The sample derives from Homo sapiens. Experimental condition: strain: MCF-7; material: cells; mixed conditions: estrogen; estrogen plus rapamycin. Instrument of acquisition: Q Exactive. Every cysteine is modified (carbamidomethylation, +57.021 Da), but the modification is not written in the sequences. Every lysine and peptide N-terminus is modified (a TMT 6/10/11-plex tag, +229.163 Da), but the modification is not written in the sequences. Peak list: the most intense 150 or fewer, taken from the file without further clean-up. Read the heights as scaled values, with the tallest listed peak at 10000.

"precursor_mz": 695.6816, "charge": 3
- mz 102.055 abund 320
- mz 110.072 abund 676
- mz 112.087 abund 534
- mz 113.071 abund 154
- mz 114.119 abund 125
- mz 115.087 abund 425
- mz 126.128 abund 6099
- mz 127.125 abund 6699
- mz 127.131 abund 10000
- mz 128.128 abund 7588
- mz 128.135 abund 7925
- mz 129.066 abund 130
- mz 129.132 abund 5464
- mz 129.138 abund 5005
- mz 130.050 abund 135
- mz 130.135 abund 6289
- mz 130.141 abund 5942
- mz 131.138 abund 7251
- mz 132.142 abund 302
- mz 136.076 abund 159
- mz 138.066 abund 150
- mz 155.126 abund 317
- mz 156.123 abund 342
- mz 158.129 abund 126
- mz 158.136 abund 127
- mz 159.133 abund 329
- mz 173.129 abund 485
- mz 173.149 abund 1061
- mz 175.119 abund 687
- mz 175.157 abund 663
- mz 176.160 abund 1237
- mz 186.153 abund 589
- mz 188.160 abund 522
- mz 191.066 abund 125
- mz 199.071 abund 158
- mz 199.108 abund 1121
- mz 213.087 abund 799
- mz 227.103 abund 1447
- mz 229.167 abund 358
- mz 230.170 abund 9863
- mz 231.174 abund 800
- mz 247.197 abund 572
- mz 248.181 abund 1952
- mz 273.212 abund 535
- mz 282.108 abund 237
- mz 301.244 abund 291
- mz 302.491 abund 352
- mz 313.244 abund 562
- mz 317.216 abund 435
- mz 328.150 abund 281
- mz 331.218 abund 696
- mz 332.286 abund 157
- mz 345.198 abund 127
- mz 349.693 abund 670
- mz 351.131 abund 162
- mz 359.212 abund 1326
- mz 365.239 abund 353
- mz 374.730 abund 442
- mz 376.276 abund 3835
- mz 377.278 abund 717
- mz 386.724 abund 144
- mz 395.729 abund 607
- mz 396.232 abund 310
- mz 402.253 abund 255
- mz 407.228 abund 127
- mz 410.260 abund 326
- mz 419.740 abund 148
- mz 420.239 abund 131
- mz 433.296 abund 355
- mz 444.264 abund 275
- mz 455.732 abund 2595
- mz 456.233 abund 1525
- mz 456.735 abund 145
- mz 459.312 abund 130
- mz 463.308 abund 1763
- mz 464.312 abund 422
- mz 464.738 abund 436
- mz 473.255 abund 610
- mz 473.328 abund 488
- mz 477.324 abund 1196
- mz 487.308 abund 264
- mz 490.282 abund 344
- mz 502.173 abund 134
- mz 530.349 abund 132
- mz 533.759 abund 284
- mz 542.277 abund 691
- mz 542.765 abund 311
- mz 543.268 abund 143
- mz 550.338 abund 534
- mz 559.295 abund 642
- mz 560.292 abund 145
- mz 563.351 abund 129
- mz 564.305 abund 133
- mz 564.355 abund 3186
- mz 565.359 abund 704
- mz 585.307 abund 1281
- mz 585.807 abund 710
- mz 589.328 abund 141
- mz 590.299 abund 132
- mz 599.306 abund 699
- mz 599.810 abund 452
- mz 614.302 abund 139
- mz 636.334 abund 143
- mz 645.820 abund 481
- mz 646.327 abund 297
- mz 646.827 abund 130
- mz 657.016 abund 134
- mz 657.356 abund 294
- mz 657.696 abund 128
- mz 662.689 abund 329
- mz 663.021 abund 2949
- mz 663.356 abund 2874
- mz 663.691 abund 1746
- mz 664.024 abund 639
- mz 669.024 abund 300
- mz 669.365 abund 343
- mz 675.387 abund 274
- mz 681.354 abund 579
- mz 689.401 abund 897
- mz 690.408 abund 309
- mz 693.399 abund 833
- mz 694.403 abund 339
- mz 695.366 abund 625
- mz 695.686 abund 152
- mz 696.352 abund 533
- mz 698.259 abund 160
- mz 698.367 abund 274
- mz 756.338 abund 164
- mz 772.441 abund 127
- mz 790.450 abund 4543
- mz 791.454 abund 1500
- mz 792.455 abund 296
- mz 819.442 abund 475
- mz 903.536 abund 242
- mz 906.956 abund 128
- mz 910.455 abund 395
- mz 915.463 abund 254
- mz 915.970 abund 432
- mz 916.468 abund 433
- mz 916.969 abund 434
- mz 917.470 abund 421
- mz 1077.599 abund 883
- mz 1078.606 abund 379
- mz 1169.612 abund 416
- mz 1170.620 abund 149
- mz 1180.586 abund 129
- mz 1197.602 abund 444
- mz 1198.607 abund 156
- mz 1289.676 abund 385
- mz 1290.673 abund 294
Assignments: 102.055 is immonium E; 112.087 is immonium R-NH3; 126.128 is reporter; 127.125 is reporter; 127.131 is reporter; 128.128 is reporter; 128.135 is reporter; 129.132 is reporter; 129.138 is reporter; 130.135 is reporter; 130.141 is reporter; 131.138 is reporter; 132.142 is reporter+i; 199.108 is int PE-CO; 213.087 is int PD; 227.103 is int PE; 230.170 is whole tag; 231.174 is whole tag+i; 328.150 is int PET; 331.218 is a(1); 349.693 is b(4)-H3PO4^2; 359.212 is b(1); 376.276 is y(1); 377.278 is y(1)+i; 386.724 is y(5)-H2O^2; 395.729 is y(5)^2; 396.232 is y(5)^2+i; 455.732 is b(6)-H3PO4^2; 456.233 is b(6)-H3PO4^2+i; 456.735 is b(6)-H3PO4^2+2i; 463.308 is y(2); 464.312 is y(2)+i; 473.255 is b(2); 542.277 is b(3)-H3PO4; 542.765 is b(8)-H3PO4^2; 543.268 is b(8)-H3PO4^2+i; 564.355 is y(3); 565.359 is y(3)+i; 599.306 is b(9)-H3PO4^2; 599.810 is b(9)-H3PO4^2+i; 636.334 is y(10)-H2O^2; 663.021 is parent-H3PO4^3; 663.356 is parent-H3PO4^3+i; 663.691 is parent-H3PO4^3+2i; 664.024 is parent-H3PO4^3+3i; 675.387 is y(4)-H2O; 693.399 is y(4); 694.403 is y(4)+i; 695.686 is parent^3; 772.441 is y(5)-H2O; 790.450 is y(5); 791.454 is y(5)+i; 792.455 is y(5)+2i; 903.536 is y(6); 910.455 is b(6)-H3PO4; 1077.599 is y(8); 1078.606 is y(8)+i; 1197.602 is b(9)-H3PO4; 1198.607 is b(9)-H3PO4+i; 1289.676 is y(10); 1290.673 is y(10)+i
Ranking:
1) ENS[Phospho]RPDSSLPETSK (prob. 0.95)
Chemical formula: C78[13C]8H144N21[15N]2O34P
Monoisotopic mass: 2084.0193 Da
Matched intensity: 79%
Taxon: Homo sapiens
Precursor neutral mass: 2084.023 Da
Order not shown by the fragments: S3-R4, P5-D6